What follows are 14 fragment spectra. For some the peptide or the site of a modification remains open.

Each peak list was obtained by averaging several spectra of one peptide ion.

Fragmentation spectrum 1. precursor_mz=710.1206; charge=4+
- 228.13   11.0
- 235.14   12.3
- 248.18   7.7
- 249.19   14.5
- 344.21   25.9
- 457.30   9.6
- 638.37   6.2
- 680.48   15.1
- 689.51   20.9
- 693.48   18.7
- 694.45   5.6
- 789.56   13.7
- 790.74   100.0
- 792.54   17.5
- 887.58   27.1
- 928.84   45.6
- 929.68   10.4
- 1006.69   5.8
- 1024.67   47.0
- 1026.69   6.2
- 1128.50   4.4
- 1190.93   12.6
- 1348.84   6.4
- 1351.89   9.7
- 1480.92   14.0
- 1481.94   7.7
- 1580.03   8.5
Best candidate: IVSSADFDFYIVEDVIHVVESKPTK
Reliability: 0.90
Could also be: none close
Calculated monoisotopic mass: 2836.4535 Da
Bonds covered: 9 of 24
Stretches of unproven order: I1-A5, D6-F9, Y10-I11, D14-I16, E20-P23, T24-K25
Peaks accounted for: 248.18 [y2]; 689.51 [y6]; 790.74 [y14(2+)]; 792.54 [b14-H2O(2+)]; 887.58 [y8]; 928.84 [y16(2+)]; 1006.69 [y9-H2O]; 1024.67 [y9]; 1128.50 [b10-NH3]; 1190.93 [y20(2+)]; 1351.89 [y12]; 1480.92 [y13]; 1481.94 [y13 13C]; 1580.03 [y14]

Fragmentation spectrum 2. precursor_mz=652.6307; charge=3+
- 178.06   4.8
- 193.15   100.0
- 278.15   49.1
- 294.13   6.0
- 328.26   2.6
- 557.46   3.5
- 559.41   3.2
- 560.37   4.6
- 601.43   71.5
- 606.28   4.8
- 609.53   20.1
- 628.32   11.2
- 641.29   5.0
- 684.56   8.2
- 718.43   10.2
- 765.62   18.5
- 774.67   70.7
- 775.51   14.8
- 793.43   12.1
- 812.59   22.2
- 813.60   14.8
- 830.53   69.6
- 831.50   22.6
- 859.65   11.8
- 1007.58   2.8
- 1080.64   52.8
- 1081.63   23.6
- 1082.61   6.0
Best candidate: GYGMSGDAHHITQPQSGGR
Reliability: 0.90
Could also be: none close
Calculated monoisotopic mass: 1954.8704 Da
Bonds covered: 6 of 18
Stretches of unproven order: G1-G3, S5-A8, H10-I11, T12-Q13, P14-R19
Peaks accounted for: 193.15 [a2]; 278.15 [b3]; 560.37 [y16(3+)]; 601.43 [y6]; 609.53 [y11(2+)]; 765.62 [y15-H2O(2+)]; 774.67 [y15(2+)]; 812.59 [y8-H2O]; 813.60 [y8-H2O 13C]; 830.53 [y8]; 831.50 [y8 13C]; 859.65 [y17-H2O(2+)]; 1080.64 [y10]; 1081.63 [y10 13C]

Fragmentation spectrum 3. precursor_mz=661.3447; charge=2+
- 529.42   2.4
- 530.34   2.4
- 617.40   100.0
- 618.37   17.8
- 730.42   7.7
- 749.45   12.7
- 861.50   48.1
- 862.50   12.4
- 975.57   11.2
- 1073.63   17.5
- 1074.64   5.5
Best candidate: FTVLLMPNGSDK
Reliability: 0.90
Could also be: none close
Calculated monoisotopic mass: 1320.6748 Da
Bonds covered: 3 of 11
Stretches of unproven order: F1-T2, V3-L4, L5-M6, P7-K12
Peaks accounted for: 617.40 [y6]; 618.37 [y6 13C]; 730.42 [y7-H2O]; 861.50 [y8]; 862.50 [y8 13C]; 1073.63 [y10]; 1074.64 [y10 13C]

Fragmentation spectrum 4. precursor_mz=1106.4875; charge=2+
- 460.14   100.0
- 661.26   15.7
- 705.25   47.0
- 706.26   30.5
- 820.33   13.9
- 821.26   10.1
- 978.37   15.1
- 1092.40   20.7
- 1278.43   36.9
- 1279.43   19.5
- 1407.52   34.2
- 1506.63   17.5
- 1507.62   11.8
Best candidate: IWENYVEGENASN[Deamidated]GSTPESK
Reliability: 0.90
Could also be: none close
Calculated monoisotopic mass: 2210.9604 Da
Bonds covered: 8 of 19
Stretches of unproven order: I1-Y5, G8-E9, A11-S12, G14-T16, P17-K20
Peaks accounted for: 460.14 [y4]; 705.25 [y7]; 820.33 [y8]; 978.37 [y10]; 1092.40 [y11]; 1278.43 [y13]; 1279.43 [y13 13C]; 1407.52 [y14]; 1506.63 [y15]; 1507.62 [b13]

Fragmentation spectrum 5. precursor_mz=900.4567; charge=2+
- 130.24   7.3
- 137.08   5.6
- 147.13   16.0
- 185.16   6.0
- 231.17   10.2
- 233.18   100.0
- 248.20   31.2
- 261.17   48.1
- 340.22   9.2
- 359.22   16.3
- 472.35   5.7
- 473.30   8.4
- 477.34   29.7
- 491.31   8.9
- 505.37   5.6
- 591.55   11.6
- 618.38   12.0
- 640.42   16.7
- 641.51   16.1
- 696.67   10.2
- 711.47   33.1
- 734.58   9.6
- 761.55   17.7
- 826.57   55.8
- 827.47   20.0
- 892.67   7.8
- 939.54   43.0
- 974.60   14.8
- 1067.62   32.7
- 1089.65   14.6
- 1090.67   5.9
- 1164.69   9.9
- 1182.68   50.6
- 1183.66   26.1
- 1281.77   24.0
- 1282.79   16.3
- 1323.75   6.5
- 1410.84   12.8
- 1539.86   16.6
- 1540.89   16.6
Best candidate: FIEEVDKIDAYTQTK
Reliability: 0.99
Could also be: none close
Calculated monoisotopic mass: 1798.8989 Da
Bonds covered: 12 of 14
Stretches of unproven order: F1-I2, T12-Q13
Peaks accounted for: 130.24 [y1-NH3]; 147.13 [y1]; 231.17 [y2-NH3]; 233.18 [a2]; 248.20 [y2]; 261.17 [b2]; 359.22 [y3-NH3]; 477.34 [y4]; 491.31 [a4]; 618.38 [b5]; 640.42 [y5]; 711.47 [y6]; 761.55 [y13-H2O(2+)]; 826.57 [y7]; 827.47 [y7 13C]; 939.54 [y8]; 974.60 [b8]; 1067.62 [y9]; 1089.65 [b9]; 1090.67 [b9 13C]; 1164.69 [y10-H2O]; 1182.68 [y10]; 1183.66 [y10 13C]; 1281.77 [y11]; 1282.79 [y11 13C]; 1323.75 [b11]; 1410.84 [y12]; 1539.86 [y13]; 1540.89 [y13 13C]

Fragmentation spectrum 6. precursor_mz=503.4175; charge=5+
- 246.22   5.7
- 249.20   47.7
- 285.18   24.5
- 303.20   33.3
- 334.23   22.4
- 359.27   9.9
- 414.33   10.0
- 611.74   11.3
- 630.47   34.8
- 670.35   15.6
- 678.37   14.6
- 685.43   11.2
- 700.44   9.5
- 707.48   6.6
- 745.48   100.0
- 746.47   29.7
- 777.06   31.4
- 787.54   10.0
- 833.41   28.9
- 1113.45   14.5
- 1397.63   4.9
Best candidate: FGFGLYLYHQDDSHYDDHFH
Reliability: 0.90
Could also be: none close
Calculated monoisotopic mass: 2512.0509 Da
Bonds covered: 5 of 19
Stretches of unproven order: F1-Y6, L7-Y8, H9-H14, D16-H18, F19-H20
Peaks accounted for: 285.18 [y2-H2O]; 303.20 [y2]; 334.23 [b3-H2O]; 670.35 [y5]; 685.43 [b6]; 777.06 [y12(2+)]; 833.41 [y6]; 1397.63 [y11-H2O]

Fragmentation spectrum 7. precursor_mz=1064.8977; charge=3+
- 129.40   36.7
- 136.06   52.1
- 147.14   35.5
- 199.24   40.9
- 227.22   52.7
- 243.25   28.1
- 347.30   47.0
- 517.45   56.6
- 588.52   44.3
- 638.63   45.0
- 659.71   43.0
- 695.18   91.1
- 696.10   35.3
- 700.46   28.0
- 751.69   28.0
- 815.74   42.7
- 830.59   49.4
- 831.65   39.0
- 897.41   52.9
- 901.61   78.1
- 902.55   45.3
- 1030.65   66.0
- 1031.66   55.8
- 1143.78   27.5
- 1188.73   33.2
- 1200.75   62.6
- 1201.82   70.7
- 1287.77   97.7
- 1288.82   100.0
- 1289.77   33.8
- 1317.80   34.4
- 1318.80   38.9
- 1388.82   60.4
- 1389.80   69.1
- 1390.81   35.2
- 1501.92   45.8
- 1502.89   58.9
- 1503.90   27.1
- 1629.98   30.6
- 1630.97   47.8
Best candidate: ILLEDLGRYDEALQYISGLEANQAGLTVK
Reliability: 0.99
Could also be: none close
Calculated monoisotopic mass: 3191.6714 Da
Bonds covered: 17 of 28
Stretches of unproven order: L3-D10, N22-Q23, G25-L26, T27-V28
Peaks accounted for: 136.06 [imm. Y]; 147.14 [y1]; 199.24 [a2]; 227.22 [b2]; 347.30 [y3]; 517.45 [y5]; 588.52 [y6]; 659.71 [b11(2+)]; 695.18 [b12(2+)]; 700.46 [y14(2+)]; 751.69 [b13(2+)]; 815.74 [b14(2+)]; 830.59 [y8]; 897.41 [b15(2+)]; 901.61 [y9]; 902.55 [y9 13C]; 1030.65 [y10]; 1143.78 [y11]; 1188.73 [b10]; 1200.75 [y12]; 1287.77 [y13]; 1317.80 [b11]; 1388.82 [b12]; 1501.92 [b13]; 1629.98 [b14]

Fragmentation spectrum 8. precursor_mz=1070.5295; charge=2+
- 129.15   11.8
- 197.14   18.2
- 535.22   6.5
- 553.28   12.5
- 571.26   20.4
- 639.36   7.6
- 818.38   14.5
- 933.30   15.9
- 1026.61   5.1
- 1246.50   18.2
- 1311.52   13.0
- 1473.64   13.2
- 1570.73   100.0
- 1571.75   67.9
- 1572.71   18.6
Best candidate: KSQLLPPLQSDDDQEPSSR
Reliability: 0.60
Could also be: none close
Peaks accounted for: 553.28 [b5-NH3]; 639.36 [a6]; 818.38 [y7]; 933.30 [y8]; 1246.50 [y11-NH3]; 1473.64 [y13]; 1570.73 [y14]; 1571.75 [y14 13C]

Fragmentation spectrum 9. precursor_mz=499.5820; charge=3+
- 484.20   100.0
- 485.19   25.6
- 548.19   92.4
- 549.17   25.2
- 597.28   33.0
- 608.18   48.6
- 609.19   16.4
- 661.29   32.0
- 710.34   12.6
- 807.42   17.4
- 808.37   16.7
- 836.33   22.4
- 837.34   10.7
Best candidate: HGSWGTPIIPM[Oxidation]ER
Reliability: 0.90
Could also be: none close
Calculated monoisotopic mass: 1495.7242 Da
Bonds covered: 4 of 12
Stretches of unproven order: H1-S3, W4-I8, P10-M11, E12-R13
Peaks accounted for: 548.19 [y4]; 549.17 [y4 13C]; 597.28 [b11(2+)]; 608.18 [y10(2+)]; 661.29 [y5]; 836.33 [b8]; 837.34 [b8 13C]

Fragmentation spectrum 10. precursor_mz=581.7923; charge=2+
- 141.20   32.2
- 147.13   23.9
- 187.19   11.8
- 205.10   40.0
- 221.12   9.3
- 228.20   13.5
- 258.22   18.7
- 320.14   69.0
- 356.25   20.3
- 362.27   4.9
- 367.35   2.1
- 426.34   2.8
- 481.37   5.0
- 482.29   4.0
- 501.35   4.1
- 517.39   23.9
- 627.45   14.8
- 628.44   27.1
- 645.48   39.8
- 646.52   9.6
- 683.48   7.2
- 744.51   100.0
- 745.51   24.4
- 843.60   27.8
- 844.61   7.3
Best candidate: GM[Oxidation]DVVQQIEK
Reliability: 0.99
Could also be: none close
Calculated monoisotopic mass: 1161.5700 Da
Bonds covered: 6 of 9
Stretches of unproven order: G1-M2, Q7-E9
Peaks accounted for: 147.13 [y1]; 187.19 [b2-H2O]; 205.10 [b2]; 258.22 [y2-H2O]; 320.14 [b3]; 501.35 [b5-NH3]; 517.39 [y4]; 627.45 [y5-H2O]; 628.44 [y5-NH3 or b6-H2O]; 645.48 [y5]; 646.52 [y5 13C]; 744.51 [y6]; 745.51 [y6 13C]; 843.60 [y7]; 844.61 [y7 13C]

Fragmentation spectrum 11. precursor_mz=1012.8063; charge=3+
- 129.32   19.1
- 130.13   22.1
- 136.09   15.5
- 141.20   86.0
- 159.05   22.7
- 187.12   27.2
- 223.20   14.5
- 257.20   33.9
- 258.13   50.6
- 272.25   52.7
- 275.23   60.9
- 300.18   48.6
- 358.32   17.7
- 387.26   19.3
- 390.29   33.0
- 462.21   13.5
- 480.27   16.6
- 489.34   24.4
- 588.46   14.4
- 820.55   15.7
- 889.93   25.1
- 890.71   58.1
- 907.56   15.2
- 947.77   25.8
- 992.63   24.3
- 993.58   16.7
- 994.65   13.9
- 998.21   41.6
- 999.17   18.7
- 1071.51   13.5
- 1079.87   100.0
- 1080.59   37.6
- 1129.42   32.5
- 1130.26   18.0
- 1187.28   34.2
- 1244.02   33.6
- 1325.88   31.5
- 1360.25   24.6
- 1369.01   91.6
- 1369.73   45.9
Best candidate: IWSYNDVYTDGRPTQ[Deamidated]GGFASTMVVDQK
Reliability: 0.75
Could also be: IWSYN[Deamidated]DVYTDGRPTQGGFASTMVVDQK - 0.25
Positional isomers that this scan does not fully resolve.
Taxon: Zea mays
Peaks accounted for for the first candidate: 130.13 [y1-NH3]; 136.09 [imm. Y]; 159.05 [imm. W]; 257.20 [y2-H2O]; 272.25 [a2]; 275.23 [y2]; 300.18 [b2]; 387.26 [b3]; 390.29 [y3]; 489.34 [y4]; 588.46 [y5]; 820.55 [y7]; 890.71 [y17(2+)]; 907.56 [y8]; 947.77 [b17-H2O(2+) or y18(2+)]; 1079.87 [y20(2+)]; 1129.42 [y21(2+)]; 1187.28 [y22(2+)]; 1244.02 [y23(2+)]; 1325.88 [y24(2+)]; 1360.25 [y25-H2O(2+)]; 1369.01 [y25(2+)]

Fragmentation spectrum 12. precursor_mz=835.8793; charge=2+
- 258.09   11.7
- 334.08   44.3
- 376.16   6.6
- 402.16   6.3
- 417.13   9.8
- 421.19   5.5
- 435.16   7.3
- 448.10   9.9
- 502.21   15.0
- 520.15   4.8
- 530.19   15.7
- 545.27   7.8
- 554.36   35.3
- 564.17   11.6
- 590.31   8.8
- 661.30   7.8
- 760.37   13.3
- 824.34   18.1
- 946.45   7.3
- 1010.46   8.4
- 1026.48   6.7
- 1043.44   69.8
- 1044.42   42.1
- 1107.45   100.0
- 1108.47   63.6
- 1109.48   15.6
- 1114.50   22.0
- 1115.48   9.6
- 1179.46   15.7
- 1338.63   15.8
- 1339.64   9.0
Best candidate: GQFC[Carbamidomethyl]APSVM[Oxidation]VNSTEK
Reliability: 0.90
Could also be: none close
Calculated monoisotopic mass: 1669.7440 Da
Bonds covered: 4 of 14
Stretches of unproven order: G1-F3, C4-A5, S7-V8, M9-K15
Peaks accounted for: 258.09 [y2-H2O]; 545.27 [y10-H2O(2+)]; 554.36 [y10(2+)]; 564.17 [b5]; 661.30 [b6]; 824.34 [y7]; 1010.46 [y9]; 1107.45 [y10]; 1108.47 [y10 13C]; 1179.46 [a11]; 1338.63 [y12]; 1339.64 [y12 13C]

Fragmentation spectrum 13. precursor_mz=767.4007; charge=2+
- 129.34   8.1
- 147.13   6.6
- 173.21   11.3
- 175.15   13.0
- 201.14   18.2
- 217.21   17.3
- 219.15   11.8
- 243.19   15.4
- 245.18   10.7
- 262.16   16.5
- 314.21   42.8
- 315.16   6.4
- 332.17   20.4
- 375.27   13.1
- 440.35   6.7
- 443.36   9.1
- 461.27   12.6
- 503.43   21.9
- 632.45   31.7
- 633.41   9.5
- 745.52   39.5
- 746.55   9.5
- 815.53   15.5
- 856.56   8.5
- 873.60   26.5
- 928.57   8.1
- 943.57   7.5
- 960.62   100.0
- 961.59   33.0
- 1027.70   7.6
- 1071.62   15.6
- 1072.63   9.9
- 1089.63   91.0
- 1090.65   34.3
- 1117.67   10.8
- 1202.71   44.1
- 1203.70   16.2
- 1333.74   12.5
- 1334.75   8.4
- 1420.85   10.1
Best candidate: ISMLESQLEQLSR
Reliability: 0.99
Could also be: none close
Calculated monoisotopic mass: 1532.7868 Da
Bonds covered: 12 of 12
Stretches of unproven order: none
Peaks accounted for: 173.21 [a2]; 175.15 [y1]; 201.14 [b2]; 245.18 [y2-NH3]; 262.16 [y2]; 314.21 [b3-H2O]; 332.17 [b3]; 375.27 [y3]; 503.43 [y4]; 632.45 [y5]; 633.41 [y5 13C]; 745.52 [y6]; 746.55 [y6 13C]; 856.56 [y7-NH3]; 873.60 [y7]; 943.57 [y8-NH3]; 960.62 [y8]; 961.59 [y8 13C]; 1071.62 [y9-H2O]; 1089.63 [y9]; 1090.65 [y9 13C]; 1202.71 [y10]; 1203.70 [y10 13C]; 1333.74 [y11]; 1334.75 [y11 13C]; 1420.85 [y12]

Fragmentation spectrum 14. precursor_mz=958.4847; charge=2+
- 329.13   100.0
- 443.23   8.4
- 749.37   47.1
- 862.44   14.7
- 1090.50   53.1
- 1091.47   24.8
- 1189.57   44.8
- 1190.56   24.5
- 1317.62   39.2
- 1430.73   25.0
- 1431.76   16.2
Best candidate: GQDGQLQVNNISGYLPGR
Reliability: 0.90
Could also be: none close
Calculated monoisotopic mass: 1914.9548 Da
Bonds covered: 7 of 17
Stretches of unproven order: G1-Q5, S12-L15, P16-R18
Peaks accounted for: 329.13 [y3]; 749.37 [y7]; 862.44 [y8]; 1090.50 [y10]; 1091.47 [y10 13C]; 1189.57 [y11]; 1190.56 [y11 13C]; 1317.62 [y12]; 1430.73 [y13]; 1431.76 [y13 13C]

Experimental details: The specimen is from Zea mays. For these spectra the fragmentation method was HCD. The fragment scans are low resolution (about ±0.5 m/z).